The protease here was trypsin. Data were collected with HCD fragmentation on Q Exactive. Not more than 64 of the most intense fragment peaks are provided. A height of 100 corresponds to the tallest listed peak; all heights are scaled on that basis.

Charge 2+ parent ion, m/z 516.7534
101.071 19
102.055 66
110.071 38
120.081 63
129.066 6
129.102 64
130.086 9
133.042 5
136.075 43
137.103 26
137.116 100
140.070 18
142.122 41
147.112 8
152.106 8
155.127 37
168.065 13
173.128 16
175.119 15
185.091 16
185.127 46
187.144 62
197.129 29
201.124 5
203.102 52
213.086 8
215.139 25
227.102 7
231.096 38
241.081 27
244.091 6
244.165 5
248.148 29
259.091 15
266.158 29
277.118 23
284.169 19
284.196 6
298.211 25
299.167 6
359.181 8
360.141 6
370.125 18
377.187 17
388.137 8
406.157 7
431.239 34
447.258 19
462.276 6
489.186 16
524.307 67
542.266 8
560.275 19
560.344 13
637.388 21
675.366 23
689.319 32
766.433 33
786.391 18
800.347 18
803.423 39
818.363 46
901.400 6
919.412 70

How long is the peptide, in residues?
8 residues.

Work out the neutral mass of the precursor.
With 1.00728 as the proton mass, (m/z − 1.00728) × 2 = 1031.492 Da.

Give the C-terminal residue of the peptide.
It is lysine (K).

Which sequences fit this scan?
ITEEEFEK[Label:13C(6)15N(2)]
Estimated confidence: almost certain, 99%

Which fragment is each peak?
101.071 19 n/a
102.055 66 imm(E)
110.071 38 n/a
120.081 63 imm(F)
129.066 6 n/a
129.102 64 n/a
130.086 9 n/a
133.042 5 n/a
136.075 43 n/a
137.103 26 n/a
137.116 100 y1-H2O
140.070 18 n/a
142.122 41 n/a
147.112 8 n/a
152.106 8 n/a
155.127 37 y1
168.065 13 n/a
173.128 16 n/a
175.119 15 n/a
185.091 16 n/a
185.127 46 n/a
187.144 62 a2
197.129 29 b2-H2O
201.124 5 n/a
203.102 52 n/a
213.086 8 n/a
215.139 25 b2
227.102 7 n/a
231.096 38 n/a
241.081 27 n/a
244.091 6 n/a
244.165 5 n/a
248.148 29 n/a
259.091 15 n/a
266.158 29 y2-H2O
277.118 23 n/a
284.169 19 y2
284.196 6 n/a
298.211 25 n/a
299.167 6 n/a
359.181 8 n/a
360.141 6 int TEE
370.125 18 int EEE-H2O
377.187 17 n/a
388.137 8 int EEE
406.157 7 int EEF
431.239 34 y3
447.258 19 n/a
462.276 6 n/a
489.186 16 n/a
524.307 67 n/a
542.266 8 y4-H2O
560.275 19 y4
560.344 13 n/a
637.388 21 n/a
675.366 23 n/a
689.319 32 y5
766.433 33 n/a
786.391 18 n/a
800.347 18 y6-H2O
803.423 39 n/a
818.363 46 y6
901.400 6 y7-H2O
919.412 70 y7